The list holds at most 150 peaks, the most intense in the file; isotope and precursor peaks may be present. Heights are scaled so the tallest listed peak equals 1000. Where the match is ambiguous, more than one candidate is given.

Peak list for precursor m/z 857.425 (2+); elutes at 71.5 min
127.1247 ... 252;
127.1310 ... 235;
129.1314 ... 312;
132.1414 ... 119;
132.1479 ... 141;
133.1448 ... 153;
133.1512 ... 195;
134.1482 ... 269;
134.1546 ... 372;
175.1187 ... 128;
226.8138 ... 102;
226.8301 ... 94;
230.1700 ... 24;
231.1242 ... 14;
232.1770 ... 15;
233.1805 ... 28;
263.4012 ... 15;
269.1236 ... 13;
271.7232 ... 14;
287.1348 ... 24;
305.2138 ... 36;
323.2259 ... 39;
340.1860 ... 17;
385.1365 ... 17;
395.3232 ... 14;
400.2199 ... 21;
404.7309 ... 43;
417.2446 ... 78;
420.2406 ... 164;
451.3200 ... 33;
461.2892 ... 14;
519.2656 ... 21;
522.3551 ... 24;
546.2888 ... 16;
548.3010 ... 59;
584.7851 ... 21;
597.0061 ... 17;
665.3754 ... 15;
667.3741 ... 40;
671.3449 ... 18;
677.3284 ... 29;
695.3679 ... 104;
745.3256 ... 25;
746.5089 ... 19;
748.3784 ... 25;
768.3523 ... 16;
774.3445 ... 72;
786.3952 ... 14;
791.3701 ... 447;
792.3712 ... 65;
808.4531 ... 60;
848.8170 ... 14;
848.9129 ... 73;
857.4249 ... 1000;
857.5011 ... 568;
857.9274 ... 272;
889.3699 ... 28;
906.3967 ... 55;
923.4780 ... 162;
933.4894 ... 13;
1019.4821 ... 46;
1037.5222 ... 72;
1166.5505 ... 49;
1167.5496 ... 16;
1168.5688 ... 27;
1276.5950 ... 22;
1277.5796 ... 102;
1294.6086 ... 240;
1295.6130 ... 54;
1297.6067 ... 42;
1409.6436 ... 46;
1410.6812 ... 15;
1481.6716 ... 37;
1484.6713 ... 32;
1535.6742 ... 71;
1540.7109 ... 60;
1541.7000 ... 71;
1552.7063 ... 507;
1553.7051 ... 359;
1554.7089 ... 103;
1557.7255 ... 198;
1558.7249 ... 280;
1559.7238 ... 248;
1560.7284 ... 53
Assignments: 175.1187 = y_1+ +R, 417.2446 = y_3+ +LE, 546.2888 = y_4+ +E, 677.3284 = y_5+ +M, 791.3701 = y_6+ +N, 906.3967 = y_7+ +D, 1019.4821 = y_8+ +L, 1166.5505 = y_9+ +F, 1294.6086 = y_10+ +Q, 420.2406 = b_1+ +[TMTpro]-D, 548.3010 = b_2+ +Q, 695.3679 = b_3+ +F, 808.4531 = b_4+ +L, 923.4780 = b_5+ +D, 1037.5222 = b_6+ +N, 1168.5688 = b_7+ +M, 1297.6067 = b_8+ +E, 1410.6812 = b_9+ +L, 287.1348 = y_2-NH3+, 400.2199 = y_3-NH3+, 774.3445 = y_6-NH3+, 889.3699 = y_7-NH3+, 1276.5950 = y_10-H2O+, 1277.5796 = y_10-NH3+, 667.3741 = a_3+, 848.9129 = precursor-NH3++, 857.4249 = precursor++, 305.2138 = cleaved tag, 127.1247 = reporter ion, 127.1310 = reporter ion, 129.1314 = reporter ion, 132.1414 = reporter ion, 132.1479 = reporter ion, 133.1448 = reporter ion, 133.1512 = reporter ion, 134.1482 = reporter ion, 134.1546 = reporter ion, 792.3712 = y_6+ M+1, 857.9274 = precursor++ M+1, 1167.5496 = y_9+ M+1, 1295.6130 = y_10+ M+1
Likeliest peptide: [TMTpro]-DQFLDNMELER (prob. 99%)
Modifications: a TMTpro tag on the N-terminus | Bonds covered: 10 of 10 | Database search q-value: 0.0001 | Protein match: Elongation factor 4 (lepA, P60930) | Location: 40-50 | Residues the ladder does not order: none

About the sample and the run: Sample species: Bdellovibrio bacteriovorus HD100. Digestion enzyme: trypsin. The instrument used was Orbitrap Fusion Lumos.